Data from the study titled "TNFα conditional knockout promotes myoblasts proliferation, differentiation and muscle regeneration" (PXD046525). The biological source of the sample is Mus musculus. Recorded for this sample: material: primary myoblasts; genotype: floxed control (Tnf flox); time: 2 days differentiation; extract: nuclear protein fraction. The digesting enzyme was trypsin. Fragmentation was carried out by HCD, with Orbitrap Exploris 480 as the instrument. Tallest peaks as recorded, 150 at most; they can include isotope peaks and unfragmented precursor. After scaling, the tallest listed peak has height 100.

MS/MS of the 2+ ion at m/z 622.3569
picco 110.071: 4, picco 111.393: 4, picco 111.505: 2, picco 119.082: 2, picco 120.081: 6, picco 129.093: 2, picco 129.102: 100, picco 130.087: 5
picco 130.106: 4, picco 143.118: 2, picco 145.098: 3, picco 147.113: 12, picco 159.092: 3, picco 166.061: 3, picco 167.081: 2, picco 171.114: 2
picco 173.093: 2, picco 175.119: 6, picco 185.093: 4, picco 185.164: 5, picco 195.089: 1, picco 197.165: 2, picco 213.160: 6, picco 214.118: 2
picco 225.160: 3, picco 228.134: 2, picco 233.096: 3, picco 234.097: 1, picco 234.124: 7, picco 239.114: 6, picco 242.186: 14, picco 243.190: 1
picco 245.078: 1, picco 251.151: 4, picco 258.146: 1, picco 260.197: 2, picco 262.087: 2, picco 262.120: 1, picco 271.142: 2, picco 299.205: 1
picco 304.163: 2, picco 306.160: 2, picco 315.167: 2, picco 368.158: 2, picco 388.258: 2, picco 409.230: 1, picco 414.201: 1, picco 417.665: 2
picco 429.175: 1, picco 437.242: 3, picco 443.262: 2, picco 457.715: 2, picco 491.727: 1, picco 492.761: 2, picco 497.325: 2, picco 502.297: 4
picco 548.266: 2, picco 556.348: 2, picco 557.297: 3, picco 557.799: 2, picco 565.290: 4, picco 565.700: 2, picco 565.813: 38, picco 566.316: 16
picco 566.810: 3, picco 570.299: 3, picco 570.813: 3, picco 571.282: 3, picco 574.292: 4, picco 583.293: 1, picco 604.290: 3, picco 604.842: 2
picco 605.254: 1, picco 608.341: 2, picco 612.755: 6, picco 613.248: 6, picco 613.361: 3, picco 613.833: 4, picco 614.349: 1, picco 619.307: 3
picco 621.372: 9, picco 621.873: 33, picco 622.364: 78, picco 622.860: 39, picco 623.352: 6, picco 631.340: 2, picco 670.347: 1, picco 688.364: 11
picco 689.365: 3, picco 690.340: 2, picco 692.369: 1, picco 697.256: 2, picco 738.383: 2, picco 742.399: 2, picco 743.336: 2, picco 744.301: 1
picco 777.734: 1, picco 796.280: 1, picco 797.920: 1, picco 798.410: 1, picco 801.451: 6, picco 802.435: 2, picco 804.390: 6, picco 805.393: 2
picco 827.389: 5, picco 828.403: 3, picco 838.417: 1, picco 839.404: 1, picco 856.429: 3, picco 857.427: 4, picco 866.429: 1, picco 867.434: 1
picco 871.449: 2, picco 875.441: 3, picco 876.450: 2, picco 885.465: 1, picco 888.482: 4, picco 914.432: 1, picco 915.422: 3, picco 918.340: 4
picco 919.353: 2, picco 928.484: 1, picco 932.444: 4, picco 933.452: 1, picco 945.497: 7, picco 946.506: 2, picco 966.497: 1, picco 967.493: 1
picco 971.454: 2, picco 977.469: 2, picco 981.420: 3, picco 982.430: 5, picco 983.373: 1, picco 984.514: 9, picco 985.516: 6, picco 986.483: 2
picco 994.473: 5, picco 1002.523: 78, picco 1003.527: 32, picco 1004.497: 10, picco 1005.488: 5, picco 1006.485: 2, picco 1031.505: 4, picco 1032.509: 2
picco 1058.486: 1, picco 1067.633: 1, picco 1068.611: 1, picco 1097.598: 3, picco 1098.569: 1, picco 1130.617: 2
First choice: LKGGSLGENQIK - very strong, 99%
PTMs: none
Intensity explained: 48%
Source protein: Caldesmon 1 (Cald1, E9QA16)
Position in protein: 196-207
Protein's organism: Mus musculus
Observed mass: 1242.699 Da
Order taken from the database: none
What each peak is: y1-H2O = 129.102, y1-NH3 = 130.087, y1-H2O isotope = 130.106, LG-CO internal = 143.118, y1 = 147.113, LG internal = 171.114, b2-NH3 = 225.160, b2 = 242.186, b2 isotope = 243.190, GSL internal = 258.146, y2 = 260.197, b3 = 299.205, GGSL internal = 315.167, y3 = 388.258, LGEN internal = 414.201, GENQ internal = 429.175, b5 = 443.262, b10++ = 492.761, y4 = 502.297, b6 = 556.348, y11-NH3++ = 557.297, y11-NH3++ isotope = 557.799, y11++ = 565.813, y11++ isotope = 566.316, b7 = 613.361, precursor-NH3++ = 613.833, y5 = 631.340, y6-H2O = 670.347, y6 = 688.364, y6 isotope = 689.365, b8 = 742.399, y7 = 801.451, y8-NH3 = 871.449, y8 = 888.482, y9-NH3 = 928.484, y9 = 945.497, y9 isotope = 946.506, b10-H2O = 966.497, b10-NH3 = 967.493, b10 = 984.514, b10 isotope = 985.516, y10 = 1002.523, y10 isotope = 1003.527, b11 = 1097.598, y11 = 1130.617
Probable second peptide in the scan: VLVQNAAGSQEK (2+, m/z 622.34): b2 = 213.160, y5 = 548.266, y6 = 619.307, y7 = 690.340, y8 = 804.390, y9 = 932.444